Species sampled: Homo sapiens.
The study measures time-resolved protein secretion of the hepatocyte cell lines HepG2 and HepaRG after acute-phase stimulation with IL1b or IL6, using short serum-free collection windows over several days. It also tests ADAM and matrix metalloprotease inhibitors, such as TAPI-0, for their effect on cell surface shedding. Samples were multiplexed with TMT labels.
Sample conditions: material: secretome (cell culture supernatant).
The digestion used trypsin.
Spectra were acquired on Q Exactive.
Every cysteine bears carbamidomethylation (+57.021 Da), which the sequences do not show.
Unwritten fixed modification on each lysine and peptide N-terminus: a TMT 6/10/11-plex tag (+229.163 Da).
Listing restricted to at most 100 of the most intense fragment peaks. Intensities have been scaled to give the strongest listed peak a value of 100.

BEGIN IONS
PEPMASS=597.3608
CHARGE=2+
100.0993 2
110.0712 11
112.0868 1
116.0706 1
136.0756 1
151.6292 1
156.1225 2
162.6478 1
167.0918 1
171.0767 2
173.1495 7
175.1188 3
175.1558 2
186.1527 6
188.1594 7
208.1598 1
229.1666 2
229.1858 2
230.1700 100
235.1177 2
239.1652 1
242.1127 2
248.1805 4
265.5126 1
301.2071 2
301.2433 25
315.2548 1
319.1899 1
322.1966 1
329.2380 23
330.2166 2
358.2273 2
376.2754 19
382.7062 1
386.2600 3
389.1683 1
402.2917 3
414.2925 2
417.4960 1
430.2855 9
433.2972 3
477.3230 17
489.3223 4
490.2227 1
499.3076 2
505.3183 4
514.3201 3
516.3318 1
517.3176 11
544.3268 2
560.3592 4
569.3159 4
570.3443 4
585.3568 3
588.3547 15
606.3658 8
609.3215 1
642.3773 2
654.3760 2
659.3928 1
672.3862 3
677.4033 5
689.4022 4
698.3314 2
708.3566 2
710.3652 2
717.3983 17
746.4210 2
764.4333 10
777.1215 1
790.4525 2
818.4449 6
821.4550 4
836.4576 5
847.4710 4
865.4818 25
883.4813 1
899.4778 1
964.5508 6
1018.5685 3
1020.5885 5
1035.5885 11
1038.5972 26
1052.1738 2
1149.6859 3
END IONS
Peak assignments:
cleaved tag	230.1700
a1	301.2433
b1	329.2380
y1	376.2754
int TSAE	389.1683
a2	402.2917
b2	430.2855
y2	477.3230
a3	489.3223
b3-H2O	499.3076
b3	517.3176
a4	560.3592
b4-H2O	570.3443
b4	588.3547
y3	606.3658
y4-H2O	659.3928
y4	677.4033
a5	689.4022
b5	717.3983
y5-H2O	746.4210
y5	764.4333
a6	790.4525
b6	818.4449
y6-H2O	847.4710
y6	865.4818
Best hit: VTSAETK
Assignment confidence: confident, 99%
Alternatives: none in contention
Chemical formula: C46[13C]8H94N10[15N]2O17
Calculated mass: 1192.7069 Da
Precursor mass error: +0.1 ppm
Share of listed intensity explained: 64%
Cleavages seen: 6 of 6
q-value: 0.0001
Taxon: Homo sapiens
Measured neutral mass: 1192.707 Da
Stretches of unproven order: none